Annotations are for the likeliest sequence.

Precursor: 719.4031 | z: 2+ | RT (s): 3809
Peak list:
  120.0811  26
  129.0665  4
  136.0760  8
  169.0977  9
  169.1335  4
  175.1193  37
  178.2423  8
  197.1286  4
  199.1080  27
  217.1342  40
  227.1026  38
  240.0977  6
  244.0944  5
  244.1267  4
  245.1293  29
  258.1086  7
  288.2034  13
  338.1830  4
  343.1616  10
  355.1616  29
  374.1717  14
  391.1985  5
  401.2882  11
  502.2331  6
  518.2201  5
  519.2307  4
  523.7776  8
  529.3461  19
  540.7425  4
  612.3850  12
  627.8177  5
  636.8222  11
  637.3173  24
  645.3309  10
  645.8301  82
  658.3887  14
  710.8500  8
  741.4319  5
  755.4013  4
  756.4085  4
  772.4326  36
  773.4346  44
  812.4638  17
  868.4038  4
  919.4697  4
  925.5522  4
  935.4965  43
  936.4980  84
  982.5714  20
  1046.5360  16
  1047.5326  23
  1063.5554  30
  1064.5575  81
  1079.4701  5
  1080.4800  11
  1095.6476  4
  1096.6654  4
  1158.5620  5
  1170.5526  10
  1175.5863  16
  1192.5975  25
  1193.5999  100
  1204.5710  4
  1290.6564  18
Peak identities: [(175.1193, "y_1"), (343.1616, "b_3"), (612.3850, "y_5"), (741.4319, "y_6"), (812.4638, "y_7"), (925.5522, "y_8"), (982.5714, "y_9"), (1095.6476, "y_10")]
Sequence: VDQLGIAEPVIQR 90%
PTMs: none; Chemical formula: C63H108N18O20; Mass error: -4.9 ppm; Share of listed intensity explained: 9%; Bonds covered: 7 of 12; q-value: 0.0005; Residues whose order the peaks leave open: V1-Q3, P9-Q12
Apparently also in the isolation window: FPEQYNEQLLR (2+), giving b_2 245.1293, y_2 288.2034, b_3 374.1717, y_3 401.2882, b_4 502.2331, y_4 529.3461, y_5 658.3887, y_6 772.4326, y_7 935.4965, y_8 1063.5554, y_9 1192.5975

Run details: Species: Moorella thermoacetica ATCC 39073. Sample conditions: strain: ATCC 39073. Cleavage enzyme: trypsin. MS instrument: Orbitrap Fusion Lumos | fragmentation: HCD.